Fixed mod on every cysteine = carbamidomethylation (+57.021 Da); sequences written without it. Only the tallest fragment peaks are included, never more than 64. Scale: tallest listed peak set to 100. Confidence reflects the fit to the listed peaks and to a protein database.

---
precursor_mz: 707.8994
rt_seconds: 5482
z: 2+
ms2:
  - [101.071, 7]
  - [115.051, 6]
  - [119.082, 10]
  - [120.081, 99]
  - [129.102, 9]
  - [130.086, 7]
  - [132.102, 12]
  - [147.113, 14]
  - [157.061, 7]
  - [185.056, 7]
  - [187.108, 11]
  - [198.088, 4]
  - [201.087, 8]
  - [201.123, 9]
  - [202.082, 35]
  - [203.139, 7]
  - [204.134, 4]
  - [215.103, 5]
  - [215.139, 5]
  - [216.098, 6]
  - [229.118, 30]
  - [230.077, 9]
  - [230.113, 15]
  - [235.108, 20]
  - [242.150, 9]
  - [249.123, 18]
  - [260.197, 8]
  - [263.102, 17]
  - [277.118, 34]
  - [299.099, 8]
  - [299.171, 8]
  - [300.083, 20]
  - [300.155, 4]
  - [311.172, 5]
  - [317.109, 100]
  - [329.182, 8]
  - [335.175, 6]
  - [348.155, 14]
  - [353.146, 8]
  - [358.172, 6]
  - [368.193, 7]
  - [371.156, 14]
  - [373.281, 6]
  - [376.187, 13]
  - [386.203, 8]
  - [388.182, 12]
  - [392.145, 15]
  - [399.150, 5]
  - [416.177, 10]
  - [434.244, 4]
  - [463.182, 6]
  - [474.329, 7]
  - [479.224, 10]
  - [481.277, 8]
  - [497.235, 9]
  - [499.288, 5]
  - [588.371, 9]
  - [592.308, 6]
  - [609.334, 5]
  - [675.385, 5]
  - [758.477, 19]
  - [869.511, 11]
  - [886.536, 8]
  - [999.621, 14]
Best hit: SNDVLQGINTLIK 99%
Mods: none
Theoretical neutral mass: 1413.7827 Da
Share of listed intensity explained: 41%
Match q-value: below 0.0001
Observed mass: 1413.784 Da
Matched peaks:
101.071,Q immonium
129.102,y1-H2O
130.086,y1-NH3
147.113,y1
185.056,b2-NH3
202.082,b2
260.197,y2
299.099,b3-H2O
299.171,LQG internal
300.083,b3-NH3
311.172,INT-H2O internal
317.109,b3
329.182,INT internal
373.281,y3
386.203,GINT internal
388.182,a4
399.150,b4-NH3
416.177,b4
474.329,y4
588.371,y5
758.477,y7
869.511,y8-NH3
886.536,y8
999.621,y9
Probable second peptide in the scan: TQQIGVIGLAVMGK (2+, m/z 707.91): y2 204.134, b2 230.113, y3 335.175, b3 358.172, y4 434.244, y7 675.385

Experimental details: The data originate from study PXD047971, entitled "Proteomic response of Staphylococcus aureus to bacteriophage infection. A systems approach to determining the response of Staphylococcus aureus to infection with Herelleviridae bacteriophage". Material from Staphylococcus aureus was analysed. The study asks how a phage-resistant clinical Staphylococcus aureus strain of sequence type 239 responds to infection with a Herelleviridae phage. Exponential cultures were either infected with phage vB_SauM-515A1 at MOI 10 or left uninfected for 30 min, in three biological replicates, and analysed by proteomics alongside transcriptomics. Sample details: strain: SA191REV (sequence type 239); material: cells; medium: LB. Protease: trypsin. Mass spectrometer used: Q Exactive HF.